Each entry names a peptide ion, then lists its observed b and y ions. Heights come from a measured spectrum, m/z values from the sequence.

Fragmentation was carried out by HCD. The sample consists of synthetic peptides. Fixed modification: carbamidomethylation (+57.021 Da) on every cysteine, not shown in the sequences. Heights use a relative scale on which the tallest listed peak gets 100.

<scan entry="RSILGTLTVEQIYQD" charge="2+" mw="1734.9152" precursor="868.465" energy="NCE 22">
<mzs>134.045 262.103 357.224 425.167 470.309 535.814 538.251 599.843 628.378 656.385 666.309 737.917 741.462 795.352 801.946 842.509 894.420 941.578 995.468 1070.620 1198.679 1311.763 1474.826</mzs>
<intensities>4 69 12 83 11 9 14 50 14 83 10 19 27 25 39 18 10 54 12 23 41 100 40</intensities>
<label>"y1" "y2" "b3" "y3" "b4" "b10++" "y4" "b11++" "b6" "b12++" "y5" "b13++" "b7" "y6" "b14++" "b8" "y7" "b9" "y8" "b10" "b11" "b12" "b13"</label>
</scan>

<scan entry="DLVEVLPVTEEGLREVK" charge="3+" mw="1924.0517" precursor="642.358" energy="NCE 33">
<mzs>147.113 229.118 246.181 328.187 375.224 457.229 530.785 556.298 580.320 628.846 685.388 701.430 734.922 799.443 830.473 848.978 959.516 1060.563 1159.632 1256.684 1369.769</mzs>
<intensities>14 100 4 37 3 8 6 4 3 86 27 9 12 8 9 6 11 27 6 44 3</intensities>
<label>"y1" "b2" "y2" "b3" "y3" "b4" "y9++" "b5" "y10++" "y11++" "y12++" "y6" "y13++" "y14++" "y7" "y15++" "y8" "y9" "y10" "y11" "y12"</label>
</scan>

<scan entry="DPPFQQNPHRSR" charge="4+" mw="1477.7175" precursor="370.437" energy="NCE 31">
<mzs>175.119 209.630 213.087 218.126 262.151 278.159 310.140 326.686 383.707 390.536 418.252 422.887 447.736 457.208 511.766 555.311 585.300 633.826 652.364 713.325</mzs>
<intensities>20 3 13 4 9 10 10 58 23 1 3 15 27 5 52 3 100 3 4 2</intensities>
<label>"y1" "y3++" "b2" "y5+++" "y2" "y4++" "b3" "y5++" "y6++" "y9+++" "y3" "y10+++" "y7++" "b4" "y8++" "y4" "y9++" "y10++" "y5" "b6"</label>
</scan>

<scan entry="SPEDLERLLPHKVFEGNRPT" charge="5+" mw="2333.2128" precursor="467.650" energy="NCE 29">
<mzs>120.066 185.092 217.118 373.219 395.544 470.740 487.262 524.283 544.284 592.812 641.339 673.326 674.369 717.383 820.395 919.463</mzs>
<intensities>17 19 28 31 5 9 39 16 100 19 50 20 19 13 28 17</intensities>
<label>"y1" "b2" "y2" "y3" "y10+++" "b8++" "y4" "y9++" "y5" "y10++" "y11++" "y6" "y17+++" "y18+++" "y7" "y8"</label>
</scan>

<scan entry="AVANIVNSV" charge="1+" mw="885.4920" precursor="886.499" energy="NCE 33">
<mzs>171.113 205.118 242.150 319.161 356.193 418.230 469.277 531.314 568.345 682.388 769.420</mzs>
<intensities>48 5 27 7 100 3 81 2 10 2 2</intensities>
<label>"b2" "y2" "b3" "y3" "b4" "y4" "b5" "y5" "b6" "b7" "b8"</label>
</scan>

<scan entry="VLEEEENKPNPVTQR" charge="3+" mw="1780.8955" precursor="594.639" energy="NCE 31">
<mzs>175.119 213.160 300.677 303.178 342.202 404.225 406.225 470.272 527.294 591.815 600.346 656.336 714.389 720.857 729.330 785.379 811.442 841.921 939.537 1053.580</mzs>
<intensities>15 37 3 4 4 16 6 7 15 12 28 23 6 46 5 95 100 18 8 11</intensities>
<label>"y1" "b2" "y5++" "y2" "b3" "y3" "y7++" "y8++" "y9++" "y10++" "y5" "y11++" "y6" "y12++" "b6" "y13++" "y7" "y14++" "y8" "y9"</label>
</scan>

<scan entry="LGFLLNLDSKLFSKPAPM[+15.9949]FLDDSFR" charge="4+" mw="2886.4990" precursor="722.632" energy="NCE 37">
<mzs>171.113 175.119 318.181 322.187 409.219 431.265 523.734 524.246 544.349 572.261 607.779 638.998 639.273 656.306 658.392 668.008 706.351 720.353 744.045 752.357 763.869 782.060 819.754 837.403 857.449 893.945 899.426 906.472 925.479 957.993 1001.509 1046.461 1059.022 1101.630 1115.564 1143.514 1172.586 1214.551 1311.604 1526.731 1673.799</mzs>
<intensities>34 18 100 4 56 14 2 43 2 70 2 1 33 17 4 1 2 7 3 19 4 5 6 9 2 9 33 3 2 2 7 6 8 3 3 23 3 5 36 2 1</intensities>
<label>"b2" "y1" "b3" "y2" "y3" "b4" "y8++" "y4" "b5" "y9++" "y10++" "y16+++" "y5" "y11++" "b6" "y17+++" "y18+++" "y12++" "y19+++" "y6" "y13++" "y20+++" "y21+++" "y14++" "y22+++" "y15++" "y7" "y23+++" "y24+++" "y16++" "y17++" "y8" "y18++" "b10" "y19++" "y9" "y20++" "y10" "y11" "y13" "y14"</label>
</scan>

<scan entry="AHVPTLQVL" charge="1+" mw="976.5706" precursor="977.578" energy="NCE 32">
<mzs>132.102 209.103 231.170 308.172 359.229 405.224 472.313 506.272 573.361 619.356 670.413 747.415 769.482 846.483 906.541</mzs>
<intensities>5 68 1 100 8 1 4 6 2 13 67 26 12 15 2</intensities>
<label>"y1" "b2" "y2" "b3" "y3" "b4" "y4" "b5" "y5" "b6" "y6" "b7" "y7" "b8" "y8"</label>
</scan>

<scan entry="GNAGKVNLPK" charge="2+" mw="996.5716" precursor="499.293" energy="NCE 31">
<mzs>147.113 172.072 243.109 244.166 300.130 349.732 357.250 377.714 378.242 413.761 428.225 470.782 471.293 527.294 570.361 641.337 698.456 754.421 755.477 826.515 851.473</mzs>
<intensities>12 46 12 100 4 3 8 1 11 45 4 14 19 7 43 12 11 37 41 26 1</intensities>
<label>"y1" "b2" "b3" "y2" "b4" "y6++" "y3" "b8++" "y7++" "y8++" "b5" "y9++" "y4" "b6" "y5" "b7" "y6" "b8" "y7" "y8" "b9"</label>
</scan>

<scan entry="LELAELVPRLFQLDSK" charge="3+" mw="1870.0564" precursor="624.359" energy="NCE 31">
<mzs>147.113 234.145 243.134 349.172 356.218 427.255 462.256 552.314 556.298 590.314 601.848 658.390 722.912 758.430 814.972 879.493 1103.621 1202.689</mzs>
<intensities>7 26 65 6 13 5 3 11 2 3 10 18 34 66 100 25 13 2</intensities>
<label>"y1" "y2" "b2" "y3" "b3" "b4" "y4" "y9++" "b5" "y5" "y10++" "y11++" "y12++" "y13++" "y14++" "y15++" "y9" "y10"</label>
</scan>

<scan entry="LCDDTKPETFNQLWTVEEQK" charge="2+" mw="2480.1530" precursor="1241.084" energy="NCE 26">
<mzs>274.122 275.171 404.214 504.176 533.257 605.224 632.325 733.319 830.371 874.928 919.452 938.976 989.499 1032.536 1047.013 1104.002 1104.526 1274.638 1321.573 1421.706 1522.754 1562.716 1748.849 1948.911</mzs>
<intensities>13 18 13 21 34 34 18 47 8 6 39 12 50 12 16 6 12 12 6 10 9 17 100 7</intensities>
<label>"b2" "y2" "y3" "b4" "y4" "b5" "y5" "b6" "b7" "y14++" "y7" "y15++" "y16++" "y8" "y17++" "b18++" "y18++" "y10" "b11" "y11" "y12" "b13" "y14" "b16"</label>
</scan>

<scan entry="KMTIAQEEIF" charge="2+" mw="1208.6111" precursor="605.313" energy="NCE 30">
<mzs>166.086 260.143 279.170 337.189 361.190 401.710 466.231 474.274 537.255 545.312 673.370 802.413 931.455 1044.539</mzs>
<intensities>82 4 23 4 4 8 6 15 1 13 16 27 100 31</intensities>
<label>"y1" "b2" "y2" "b6++" "b3" "b7++" "b8++" "b4" "y4" "b5" "b6" "b7" "b8" "b9"</label>
</scan>

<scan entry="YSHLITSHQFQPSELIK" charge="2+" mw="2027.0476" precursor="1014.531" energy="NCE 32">
<mzs>373.281 388.162 501.246 614.330 671.831 686.408 802.409 828.394 884.936 889.483 1067.527 1342.654 1414.733 1527.817</mzs>
<intensities>19 100 80 32 70 58 17 32 24 18 16 29 64 31</intensities>
<label>"y3" "b3" "b4" "b5" "b11++" "y6" "b7" "b14++" "b15++" "y15++" "b9" "b11" "y12" "y13"</label>
</scan>